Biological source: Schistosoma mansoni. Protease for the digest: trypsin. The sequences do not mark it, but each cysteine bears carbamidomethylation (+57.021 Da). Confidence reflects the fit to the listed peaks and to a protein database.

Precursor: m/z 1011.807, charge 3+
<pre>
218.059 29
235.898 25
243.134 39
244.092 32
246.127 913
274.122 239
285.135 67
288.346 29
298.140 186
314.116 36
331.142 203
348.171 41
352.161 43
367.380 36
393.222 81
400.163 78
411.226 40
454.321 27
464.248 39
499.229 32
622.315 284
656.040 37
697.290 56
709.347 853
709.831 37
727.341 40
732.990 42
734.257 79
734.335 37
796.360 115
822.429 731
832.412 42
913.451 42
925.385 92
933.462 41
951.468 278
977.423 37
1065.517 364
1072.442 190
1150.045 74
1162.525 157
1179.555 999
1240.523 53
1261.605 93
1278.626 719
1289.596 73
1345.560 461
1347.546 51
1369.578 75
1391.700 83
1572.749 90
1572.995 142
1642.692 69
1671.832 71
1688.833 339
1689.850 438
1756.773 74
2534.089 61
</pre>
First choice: CLGCQDIVDHFPAEIVNNELSGTSTTR
Conf.: 99%
Chemical formula: C126H201N37O46S2; Theoretical neutral mass: 3032.3968 Da; Matched intensity: 82%; Backbone bonds with an ion: 13 of 26; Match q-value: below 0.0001; Measured neutral mass: 3032.399 Da
Peak labels:
<pre>
218.059 29 "int(GC)"
235.898 25 "?"
243.134 39 "int(EI)"
244.092 32 "int(QD)"
246.127 913 "a2"
274.122 239 "b2"
285.135 67 "int(HF)"
288.346 29 "?"
298.140 186 "int(PAE)"
314.116 36 "?"
331.142 203 "b3"
348.171 41 "?"
352.161 43 "int(VDH)"
367.380 36 "?"
393.222 81 "?"
400.163 78 "int(DHF)"
411.226 40 "int(PAEI)"
454.321 27 "?"
464.248 39 "y4"
499.229 32 "int(VDHF)"
622.315 284 "y6"
656.040 37 "?"
697.290 56 "?"
709.347 853 "y7"
709.831 37 "?"
727.341 40 "?"
732.990 42 "?"
734.257 79 "b6"
734.335 37 "?"
796.360 115 "?"
822.429 731 "y8"
832.412 42 "?"
913.451 42 "?"
925.385 92 "?"
933.462 41 "y9-18"
951.468 278 "y9"
977.423 37 "?"
1065.517 364 "y10"
1072.442 190 "?"
1150.045 74 "?"
1162.525 157 "y11-17"
1179.555 999 "y11"
1240.523 53 "?"
1261.605 93 "y12-17"
1278.626 719 "y12"
1289.596 73 "?"
1345.560 461 "b11"
1347.546 51 "?"
1369.578 75 "?"
1391.700 83 "y13"
1572.749 90 "?"
1572.995 142 "?"
1642.692 69 "b14"
1671.832 71 "y16-17"
1688.833 339 "y16"
1689.850 438 "y16 iso1"
1756.773 74 "?"
2534.089 61 "?"
</pre>